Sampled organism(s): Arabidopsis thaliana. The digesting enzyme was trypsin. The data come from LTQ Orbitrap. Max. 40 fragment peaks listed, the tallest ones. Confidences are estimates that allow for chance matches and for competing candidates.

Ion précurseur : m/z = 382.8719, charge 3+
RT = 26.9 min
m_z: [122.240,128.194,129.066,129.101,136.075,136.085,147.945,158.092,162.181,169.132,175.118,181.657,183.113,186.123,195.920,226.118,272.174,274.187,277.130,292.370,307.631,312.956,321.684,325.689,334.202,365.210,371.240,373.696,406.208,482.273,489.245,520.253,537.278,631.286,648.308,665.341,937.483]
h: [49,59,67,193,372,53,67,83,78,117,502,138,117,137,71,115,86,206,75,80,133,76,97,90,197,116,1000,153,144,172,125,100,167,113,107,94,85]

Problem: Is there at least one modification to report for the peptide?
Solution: None to report.

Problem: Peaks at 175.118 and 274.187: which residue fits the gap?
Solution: The gap comes to 99.069. The residue that fits is valine (V), residue mass 99.068.

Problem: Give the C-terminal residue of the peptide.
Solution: R = arginine.

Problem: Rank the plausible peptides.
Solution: KNYNQQPVR - 0.99

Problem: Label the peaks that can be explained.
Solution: 136.08 [immonium Y] | 158.09 [y1-NH3] | 175.12 [y1] | 186.12 [y3^2] | 226.12 [b2-NH3] | 274.19 [y2] | 371.24 [y3] | 406.21 [b3] | 482.27 [y4-NH3] | 520.25 [b4] | 631.29 [b5-NH3] | 648.31 [b5]

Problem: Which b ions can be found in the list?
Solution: b3, b4 and b5.

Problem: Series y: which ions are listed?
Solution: y1, y2 and y3.

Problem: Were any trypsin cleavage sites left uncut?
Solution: Count: 1. Location: after K1.